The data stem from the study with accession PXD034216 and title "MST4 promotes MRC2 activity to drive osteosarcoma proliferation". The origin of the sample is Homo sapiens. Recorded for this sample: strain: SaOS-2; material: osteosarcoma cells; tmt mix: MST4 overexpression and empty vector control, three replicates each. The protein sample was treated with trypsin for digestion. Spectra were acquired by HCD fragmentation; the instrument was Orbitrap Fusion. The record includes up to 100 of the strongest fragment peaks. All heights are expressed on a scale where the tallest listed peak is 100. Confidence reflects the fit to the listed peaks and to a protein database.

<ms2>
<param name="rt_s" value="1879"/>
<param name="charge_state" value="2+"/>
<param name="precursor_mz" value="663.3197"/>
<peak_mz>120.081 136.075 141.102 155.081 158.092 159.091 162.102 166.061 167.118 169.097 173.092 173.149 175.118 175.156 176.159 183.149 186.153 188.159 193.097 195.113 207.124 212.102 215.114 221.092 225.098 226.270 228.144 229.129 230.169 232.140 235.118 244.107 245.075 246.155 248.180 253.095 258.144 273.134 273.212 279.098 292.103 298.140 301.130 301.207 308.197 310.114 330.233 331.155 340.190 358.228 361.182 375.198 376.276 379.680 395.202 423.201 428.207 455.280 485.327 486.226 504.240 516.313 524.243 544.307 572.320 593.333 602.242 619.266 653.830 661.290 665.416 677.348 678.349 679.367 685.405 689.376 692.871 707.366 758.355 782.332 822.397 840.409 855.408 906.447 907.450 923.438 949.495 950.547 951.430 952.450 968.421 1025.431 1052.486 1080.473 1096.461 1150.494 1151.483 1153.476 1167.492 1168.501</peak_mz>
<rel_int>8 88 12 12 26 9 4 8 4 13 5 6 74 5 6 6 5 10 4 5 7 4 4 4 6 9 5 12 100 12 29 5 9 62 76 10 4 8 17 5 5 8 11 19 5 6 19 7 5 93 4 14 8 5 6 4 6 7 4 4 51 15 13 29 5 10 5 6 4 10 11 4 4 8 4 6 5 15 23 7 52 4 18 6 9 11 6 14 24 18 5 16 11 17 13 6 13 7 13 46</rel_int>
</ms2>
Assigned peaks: {"y1 +R": 175.12, "y2 +A": 246.16, "y3 +E": 375.20, "y4 +E": 504.24, "y5 +D": 619.27, "y6 +Y": 782.33, "y8 +GW": 1025.43, "b1 +(tmt)-A": 301.21, "b2 +G": 358.23, "b3 +W": 544.31, "b4 +Y": 707.37, "b5 +D": 822.40, "b6 +E": 951.43, "b7 +E": 1080.47, "y1-NH3": 158.09, "y2-H2O": 228.14, "y2-NH3": 229.13, "y4-H2O": 486.23, "y4-NH3^2+": 244.11, "y5-NH3": 602.24, "y5-H2O^2+": 301.13, "a1": 273.21, "a2": 330.23, "a3": 516.31, "a6": 923.44, "a7": 1052.49, "internal-DE": 245.08, "internal-YD": 279.10, "Y immonium": 136.08, "W immonium": 159.09, "whole tag": 230.17}
Possible sequences:
1. (tmt)-AGWYDEEAR (confidence 0.99)
Modified residues: a TMT 6/10/11-plex tag on the N-terminus; Formula: C56[13C]4H85N14[15N]O19; Share of listed intensity explained: 56%; Backbone bonds with an ion: 8 of 8; Protein: E3 ubiquitin-protein ligase TRIM56 (TRIM56, Q9BRZ2); Location: 154-162; Taxon: Homo sapiens; Residues the ladder does not order: none